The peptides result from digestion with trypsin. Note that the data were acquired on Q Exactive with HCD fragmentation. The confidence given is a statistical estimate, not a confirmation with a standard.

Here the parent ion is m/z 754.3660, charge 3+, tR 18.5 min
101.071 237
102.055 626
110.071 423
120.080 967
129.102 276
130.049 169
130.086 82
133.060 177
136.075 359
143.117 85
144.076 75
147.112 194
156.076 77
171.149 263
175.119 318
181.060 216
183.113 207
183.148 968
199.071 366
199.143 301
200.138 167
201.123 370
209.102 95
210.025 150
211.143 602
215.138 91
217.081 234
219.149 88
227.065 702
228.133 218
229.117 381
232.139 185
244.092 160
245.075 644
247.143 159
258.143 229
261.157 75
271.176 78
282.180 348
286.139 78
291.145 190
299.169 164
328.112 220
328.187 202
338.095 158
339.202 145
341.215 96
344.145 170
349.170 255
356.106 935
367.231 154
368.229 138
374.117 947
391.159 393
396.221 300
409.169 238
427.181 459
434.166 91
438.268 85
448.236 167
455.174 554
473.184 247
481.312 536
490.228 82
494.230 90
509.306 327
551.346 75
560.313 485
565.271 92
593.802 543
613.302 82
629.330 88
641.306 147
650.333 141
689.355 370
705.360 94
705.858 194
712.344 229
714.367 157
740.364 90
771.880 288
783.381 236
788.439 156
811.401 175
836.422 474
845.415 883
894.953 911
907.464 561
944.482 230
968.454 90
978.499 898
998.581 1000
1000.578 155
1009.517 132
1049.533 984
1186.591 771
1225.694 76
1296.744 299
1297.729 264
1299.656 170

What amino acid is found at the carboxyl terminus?
R, that is, arginine.

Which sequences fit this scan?
EDEVVFDQLHAAAFQ(deam)GSALGR (firm)

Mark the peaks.
- immonium Q, 101.071
- a1, 102.055
- immonium H, 110.071
- immonium F, 120.080
- VV-CO internal, 171.149
- y1, 175.119
- VV internal, 199.143
- EV-CO internal, 201.123
- HA internal, 209.102
- a2, 217.081
- VF-CO internal, 219.149
- b2-H2O, 227.065
- EV internal, 229.117
- y2, 232.139
- DQ internal, 244.092
- b2, 245.075
- VF internal, 247.143
- EVV internal, 328.187
- DEV internal, 344.145
- b3-H2O, 356.106
- b3, 374.117
- FDQ internal, 391.159
- b4-H2O, 455.174
- b4, 473.184
- VFDQ internal, 490.228
- DQLH internal, 494.230
- y6, 560.313
- y12++, 593.802
- y13++, 650.333
- y7, 689.355
- y14-H2O++, 705.360
- y14-NH3++, 705.858
- y14++, 714.367
- y15++, 771.880
- y8, 836.422
- y16++, 845.415
- y17++, 894.953
- y9, 907.464
- y18++, 944.482
- y10, 978.499
- y11, 1049.533
- y12, 1186.591